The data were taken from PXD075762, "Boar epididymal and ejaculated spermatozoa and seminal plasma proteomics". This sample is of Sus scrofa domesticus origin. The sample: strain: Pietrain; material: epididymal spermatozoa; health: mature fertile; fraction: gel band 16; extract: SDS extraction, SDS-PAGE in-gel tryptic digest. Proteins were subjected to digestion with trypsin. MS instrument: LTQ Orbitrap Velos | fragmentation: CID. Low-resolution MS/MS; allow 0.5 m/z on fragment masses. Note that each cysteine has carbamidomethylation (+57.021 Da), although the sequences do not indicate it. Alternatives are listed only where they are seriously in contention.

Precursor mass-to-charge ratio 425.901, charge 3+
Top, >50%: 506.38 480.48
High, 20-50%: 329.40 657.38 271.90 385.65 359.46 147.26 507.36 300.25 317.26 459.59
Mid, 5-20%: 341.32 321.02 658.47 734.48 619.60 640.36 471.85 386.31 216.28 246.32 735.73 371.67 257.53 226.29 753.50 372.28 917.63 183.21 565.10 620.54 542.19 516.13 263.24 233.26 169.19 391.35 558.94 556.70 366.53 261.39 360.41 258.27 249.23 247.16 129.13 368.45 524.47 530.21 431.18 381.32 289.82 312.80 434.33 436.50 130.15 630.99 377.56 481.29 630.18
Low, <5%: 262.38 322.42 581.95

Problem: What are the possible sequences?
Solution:
1. CRPQDLFLVK 99%

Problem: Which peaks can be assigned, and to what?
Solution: 147.26 (y1), 246.32 (y2), 359.46 (y3), 506.38 (y4), 619.60 (y5), 734.48 (y6), 480.48 (y8++), 317.26 (b2), 271.90 (b4++), 657.38 (b5), 329.40 (b5++), 917.63 (b7), 459.59 (b7++), 341.32 (y3-H2O), 300.25 (b2-NH3), 640.36 (b5-NH3), 360.41 (y3 isotope), 507.36 (y4 isotope), 620.54 (y5 isotope), 658.47 (b5 isotope)

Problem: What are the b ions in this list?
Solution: b2, b4, b5 and b7.

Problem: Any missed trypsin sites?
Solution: No, none.